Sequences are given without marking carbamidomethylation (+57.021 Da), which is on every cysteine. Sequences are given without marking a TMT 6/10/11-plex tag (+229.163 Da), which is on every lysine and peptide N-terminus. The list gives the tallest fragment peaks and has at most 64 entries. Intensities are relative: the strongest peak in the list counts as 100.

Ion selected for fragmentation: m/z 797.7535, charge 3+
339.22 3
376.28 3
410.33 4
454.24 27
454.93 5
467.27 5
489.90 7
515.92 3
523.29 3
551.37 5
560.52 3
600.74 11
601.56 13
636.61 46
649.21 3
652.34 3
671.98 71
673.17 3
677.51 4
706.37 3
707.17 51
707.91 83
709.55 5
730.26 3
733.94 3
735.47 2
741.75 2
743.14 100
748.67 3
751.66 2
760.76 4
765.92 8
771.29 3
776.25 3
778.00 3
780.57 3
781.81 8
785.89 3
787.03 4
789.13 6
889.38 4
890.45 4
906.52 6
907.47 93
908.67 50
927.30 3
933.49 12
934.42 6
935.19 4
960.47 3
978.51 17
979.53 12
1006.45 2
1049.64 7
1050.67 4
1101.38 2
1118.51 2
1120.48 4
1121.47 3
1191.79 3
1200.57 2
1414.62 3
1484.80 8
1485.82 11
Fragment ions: 376.28 y1; 523.29 y2; 652.34 y3; 709.55 y4; 907.47 y6; 454.24 y6^2; 978.51 y7; 489.90 y7^2; 1049.64 y8; 1191.79 y10; 677.51 b5; 933.49 b9; 551.37 b11^2; 1200.57 b12; 600.74 b12^2; 636.61 b13^2; 671.98 b14^2; 707.17 b15^2; 1484.80 b16; 743.14 b16^2; 960.47 y7-H2O; 733.94 b16-H2O^2; 706.37 a6; 908.67 y6 isotope; 934.42 b9 isotope; 979.53 y7 isotope; 1050.67 y8 isotope
ID: GGFGEGAGAPAVAAAAPTGEM[Oxidation]K
Probability correct: 99%
Modified residues: oxidation on M21
Calculated mass: 2390.2306 Da
Precursor mass error: +3.4 ppm
Explained intensity: 71%
Cleavages seen: 12 of 21
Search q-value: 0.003
Protein: NAD(P) transhydrogenase, mitochondrial (PAPYR_8461, B0F474)
Species: Paratrimastix pyriformis
Cleavage: one end was not made by the enzyme
Order taken from the database: G1-E5, G6-A9, P10-A11, P17-T18

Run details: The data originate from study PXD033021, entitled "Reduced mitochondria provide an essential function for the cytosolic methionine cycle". Sample organism: Paratrimastix pyriformis. The sample: material: cells; tmt channels: differential centrifugation subcellular fractions (LOPIT). The peptides come from proteins digested with trypsin. Fragmentation by CID; spectra measured on Orbitrap Fusion. MS2 resolution: low (0.5 m/z tolerance).